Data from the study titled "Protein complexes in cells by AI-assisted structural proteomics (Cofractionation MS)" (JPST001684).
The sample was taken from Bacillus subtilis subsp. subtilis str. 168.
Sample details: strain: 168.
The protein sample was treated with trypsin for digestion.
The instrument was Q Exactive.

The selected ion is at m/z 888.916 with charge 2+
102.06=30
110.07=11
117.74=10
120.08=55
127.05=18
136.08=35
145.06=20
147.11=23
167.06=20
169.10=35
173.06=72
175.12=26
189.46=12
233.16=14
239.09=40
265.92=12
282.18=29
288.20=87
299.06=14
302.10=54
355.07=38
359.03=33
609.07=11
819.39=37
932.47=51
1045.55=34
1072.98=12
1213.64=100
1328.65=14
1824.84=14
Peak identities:
- 175.12: y1
- 288.20: y2
- 819.39: y7
- 932.47: y8
- 1045.55: y9
- 1213.64: y11
- 173.06: b2
- 302.10: b3
- 145.06: a2
- 169.10: internal-PA
- 282.18: internal-PAL
- 102.06: imm E
- 120.08: imm F
Hits: {"GDEFDPALLDEATDLR": "99%"}
Modifications: none | Matched intensity: 65% | Backbone bonds with an ion: 8 of 15 | From protein: ATP-dependent helicase/nuclease subunit A (addA, P23478) | Protein positions: 294-309 | Protein's organism: Bacillus subtilis | Order taken from the database: G1-D2, F4-D5, P6-A7, D10-D14